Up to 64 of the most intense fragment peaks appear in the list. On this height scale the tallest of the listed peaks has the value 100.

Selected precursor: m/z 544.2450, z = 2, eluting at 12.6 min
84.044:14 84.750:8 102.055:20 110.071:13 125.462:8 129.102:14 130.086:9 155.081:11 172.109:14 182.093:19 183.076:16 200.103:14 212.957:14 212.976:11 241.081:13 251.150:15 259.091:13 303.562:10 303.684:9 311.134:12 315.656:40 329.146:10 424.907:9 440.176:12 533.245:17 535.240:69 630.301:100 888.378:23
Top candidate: QAEEPPC(pam)SR
Match probability: 99%
Mods: propionamide on C7
Formula: C43H70N14O17S
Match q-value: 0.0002
Source protein: LanC-like protein 2 (LANCL2, A0AAF6DMH4)
Residues: 38-46
Taxon: Bos taurus
Measured neutral mass: 1086.475 Da
Order not fixed by the main ion series: Q1-A2, P6-R9
Ions assigned: [(533.245, "y4"), (630.301, "y5"), (315.656, "y5^2"), (888.378, "y7"), (200.103, "b2"), (329.146, "b3"), (182.093, "b2-18"), (183.076, "b2-17"), (311.134, "b3-18"), (440.176, "b4-18"), (172.109, "a2"), (535.240, "parent-18^2"), (241.081, "internal-EE-18"), (259.091, "internal-EE"), (84.044, "imm. E-18"), (102.055, "imm. E")]

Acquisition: Organism: Bos taurus. Experimental condition: strain: German Holstein; material: kidney cortex and medulla; medium: total mixed ration, 15% crude protein. For digestion, trypsin was used. The instrument used was Q Exactive HF.